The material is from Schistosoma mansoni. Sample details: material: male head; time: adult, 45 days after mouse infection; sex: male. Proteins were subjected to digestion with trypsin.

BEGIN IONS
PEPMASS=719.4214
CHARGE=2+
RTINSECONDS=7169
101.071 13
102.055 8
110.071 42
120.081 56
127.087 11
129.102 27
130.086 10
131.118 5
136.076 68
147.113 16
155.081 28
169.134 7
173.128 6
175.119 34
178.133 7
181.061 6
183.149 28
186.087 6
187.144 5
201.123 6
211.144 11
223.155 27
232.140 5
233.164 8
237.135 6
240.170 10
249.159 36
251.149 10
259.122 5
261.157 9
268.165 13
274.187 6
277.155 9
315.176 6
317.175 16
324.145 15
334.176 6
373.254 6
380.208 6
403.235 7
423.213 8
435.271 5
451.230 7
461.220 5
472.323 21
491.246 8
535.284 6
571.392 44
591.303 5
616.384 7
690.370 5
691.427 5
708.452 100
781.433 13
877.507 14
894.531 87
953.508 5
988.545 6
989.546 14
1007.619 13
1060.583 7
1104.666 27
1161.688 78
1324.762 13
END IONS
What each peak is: 175.119: y1 +R, 274.187: y2 +V, 373.254: y3 +V, 472.323: y4 +V, 571.392: y5 +V, 708.452: y6 +H, 894.531: y7 +W, 1007.619: y8 +I, 1104.666: y9 +P, 1161.688: y10 +G, 1324.762: y11 +Y, 277.155: b2 +IY, 334.176: b3 +G, 691.427: y6-NH3, 877.507: y7-NH3, 249.159: a2, 127.087: GP-CO internal, 155.081: GP internal, 183.149: PI-CO internal, 211.144: PI internal, 237.135: HV internal, 268.165: GPI internal, 324.145: WH internal, 423.213: WHV internal, 435.271: HVVV internal, 110.071: immonium H, 136.076: immonium Y
Putative IDs:
* IYGPIWHVVVVR: 99%
Mods: none | Molecular formula: C71H108N18O14 | Theoretical neutral mass: 1436.8292 Da | Mass error: -0.7 ppm | Protein: Tegumental antigen (SmTAL11, G4VA28) | Protein positions: 133-144 | Precursor neutral mass: 1436.828 Da | Order taken from the database: none